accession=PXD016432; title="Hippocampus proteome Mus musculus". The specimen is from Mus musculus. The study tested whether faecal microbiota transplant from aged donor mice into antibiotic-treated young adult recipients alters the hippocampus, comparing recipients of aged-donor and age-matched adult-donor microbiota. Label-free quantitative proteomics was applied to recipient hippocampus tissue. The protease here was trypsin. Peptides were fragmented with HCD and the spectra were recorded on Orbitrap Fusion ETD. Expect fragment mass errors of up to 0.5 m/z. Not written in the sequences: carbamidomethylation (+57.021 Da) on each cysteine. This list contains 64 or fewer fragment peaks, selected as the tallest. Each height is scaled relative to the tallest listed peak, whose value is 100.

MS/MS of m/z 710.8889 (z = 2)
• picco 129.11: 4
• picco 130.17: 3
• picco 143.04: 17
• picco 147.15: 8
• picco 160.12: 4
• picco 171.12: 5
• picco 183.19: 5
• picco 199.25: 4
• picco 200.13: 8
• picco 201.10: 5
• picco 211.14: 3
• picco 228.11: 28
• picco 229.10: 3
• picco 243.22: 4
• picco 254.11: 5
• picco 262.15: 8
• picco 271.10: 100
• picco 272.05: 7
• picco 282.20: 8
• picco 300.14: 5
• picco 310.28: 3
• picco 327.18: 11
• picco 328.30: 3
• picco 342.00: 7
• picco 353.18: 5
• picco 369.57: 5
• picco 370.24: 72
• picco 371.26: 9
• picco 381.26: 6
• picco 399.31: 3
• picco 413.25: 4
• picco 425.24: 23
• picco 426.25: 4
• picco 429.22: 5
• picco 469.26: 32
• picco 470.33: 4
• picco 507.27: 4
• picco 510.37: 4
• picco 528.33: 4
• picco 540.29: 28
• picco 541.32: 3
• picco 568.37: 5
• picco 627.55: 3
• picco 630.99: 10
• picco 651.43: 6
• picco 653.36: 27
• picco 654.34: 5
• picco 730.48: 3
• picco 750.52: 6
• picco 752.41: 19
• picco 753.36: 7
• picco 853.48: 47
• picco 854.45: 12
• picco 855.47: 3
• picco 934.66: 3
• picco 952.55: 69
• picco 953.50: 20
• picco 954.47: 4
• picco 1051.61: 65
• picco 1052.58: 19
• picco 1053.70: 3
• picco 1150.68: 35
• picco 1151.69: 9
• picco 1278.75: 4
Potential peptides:
1. (+43.01)-VQVVVTVLDYDK, probability 0.85
Formula: C64H105N15O21; Calculated mass: 1419.7609 Da; Intensity explained: 81%; Bond coverage: 11 of 11; Measured neutral mass: 1419.763 Da
Fragment assignments: 147.15 (y1), 262.15 (y2), 425.24 (y3), 540.29 (y4), 653.36 (y5), 752.41 (y6), 853.48 (y7), 952.55 (y8), 1051.61 (y9), 1150.68 (y10), 1278.75 (y11), 143.04 (b1), 271.10 (b2), 370.24 (b3), 469.26 (b4), 568.37 (b5), 129.11 (y1-H2O), 934.66 (y8-H2O), 630.99 (y11-H2O²⁺), 254.11 (b2-NH3), 353.18 (b3-NH3), 651.43 (b6-H2O), 750.52 (b7-H2O), 243.22 (a2), 371.26 (b3 M+1), 426.25 (y3 M+1), 470.33 (b4 M+1), 541.32 (y4 M+1), 654.34 (y5 M+1), 753.36 (y6 M+1), 854.45 (y7 M+1), 953.50 (y8 M+1), 1052.58 (y9 M+1), 1151.69 (y10 M+1)